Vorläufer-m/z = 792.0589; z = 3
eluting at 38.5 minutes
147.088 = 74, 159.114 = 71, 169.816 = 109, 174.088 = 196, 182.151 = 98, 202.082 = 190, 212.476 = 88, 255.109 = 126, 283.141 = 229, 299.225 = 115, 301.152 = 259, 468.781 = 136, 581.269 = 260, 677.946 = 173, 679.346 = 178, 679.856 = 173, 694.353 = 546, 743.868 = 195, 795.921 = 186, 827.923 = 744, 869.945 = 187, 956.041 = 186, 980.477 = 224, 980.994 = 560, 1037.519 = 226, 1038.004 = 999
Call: NSVNGTFPAEPM[Oxidation]KGPIAMQSGPK (prob. 0.50); or NSVNGTFPAEPMKGPIAM[Oxidation]QSGPK (prob. 0.40)
Too few site-determining ions to place the modification firmly.
Observed mass: 2373.155 Da
Fragment matches (first sequence):
ion	m/z
a2	174.09
b2	202.08
b3-H2O	283.14
b3	301.15
y13++	679.35
y14++	743.87
y16-CH4SO++	795.92
y16++	827.92
y19++	980.48
y20++	1037.52

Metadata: Sampled organism(s): Homo sapiens. Peptides were produced with trypsin as the protease. Fragmentation technique: HCD.